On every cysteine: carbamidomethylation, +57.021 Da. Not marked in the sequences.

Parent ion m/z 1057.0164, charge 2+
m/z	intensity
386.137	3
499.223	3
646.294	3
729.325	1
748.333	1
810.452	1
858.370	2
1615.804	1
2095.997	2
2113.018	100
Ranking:
1) DMVTELFDPLVQGEVQHR - toss-up
Precursor neutral mass: 2112.018 Da
Explained peaks: no ion series assigned

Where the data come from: The sample is from Homo sapiens. The study asks how hypoxia promotes glycolysis beyond HIF-1-driven transcription of glycolytic enzymes. Rate-limiting glycolytic enzymes were immunoprecipitated from Caco-2 intestinal epithelial cells kept in normoxia or hypoxia (1% O2), and their interactomes were analysed by mass spectrometry. Sample conditions: strain: Caco-2; material: cells. Digestion: trypsin. MS/MS acquired on Q Exactive. The software merged each recognised isotope cluster into one peak at charge 1.